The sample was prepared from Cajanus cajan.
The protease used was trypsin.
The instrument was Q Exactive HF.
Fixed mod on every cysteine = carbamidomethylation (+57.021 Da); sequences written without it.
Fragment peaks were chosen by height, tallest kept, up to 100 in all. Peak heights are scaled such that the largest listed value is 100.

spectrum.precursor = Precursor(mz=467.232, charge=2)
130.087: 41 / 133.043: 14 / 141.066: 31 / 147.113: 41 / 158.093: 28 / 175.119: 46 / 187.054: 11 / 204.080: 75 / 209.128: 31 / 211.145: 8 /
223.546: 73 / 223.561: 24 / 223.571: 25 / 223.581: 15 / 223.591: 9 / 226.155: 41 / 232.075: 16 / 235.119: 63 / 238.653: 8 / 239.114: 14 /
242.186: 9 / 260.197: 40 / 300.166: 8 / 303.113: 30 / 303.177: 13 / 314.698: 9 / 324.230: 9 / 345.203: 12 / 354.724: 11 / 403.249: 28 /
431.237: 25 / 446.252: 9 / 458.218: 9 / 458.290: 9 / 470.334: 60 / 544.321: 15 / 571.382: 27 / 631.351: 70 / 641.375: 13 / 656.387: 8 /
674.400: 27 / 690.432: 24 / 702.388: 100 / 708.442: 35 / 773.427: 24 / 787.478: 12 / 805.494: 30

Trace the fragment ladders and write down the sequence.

Precursor neutral mass is 932.449 Da (m/z 467.232, charge state 2+).

y ladder, read from the C-terminal end, beginning with water plus a proton (19.018):
y1 175.119: +156.101 = R
y? 431.237: +256.118 = a mass that would fit Q + Q
y? 544.321: +113.084 = L/I
y? 631.351: +87.030 = S
y? 702.388: +71.037 = A
y? 773.427: +71.039 = A
From the final y ion to the full peptide (MH+): 160.03 = C(+57.02)

Reading the b ions from the N-terminus, with a proton (1.007) as the start:
b2 232.075: +231.068 = a gap that may be A + C(+57.02) (this step gives no order)
b3 303.113: +71.038 = A

From these steps alone: CAASL<256.118>R. Mass does not tell L from I, so L stands for either.

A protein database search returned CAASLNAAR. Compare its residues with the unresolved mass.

256.118 = NAA (calculated 256.117)
Calculated mass 932.450 Da; observed 932.449 Da.

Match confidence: high, 99%
Fragment annotation: 133.043 -> a1 | 158.093 -> y1-NH3 | 175.119 -> y1 | 204.080 -> a2 | 232.075 -> b2 | 300.166 -> y3-NH3 | 303.113 -> b3 | 431.237 -> y4 | 544.321 -> y5 | 631.351 -> y6 | 702.388 -> y7 | 773.427 -> y8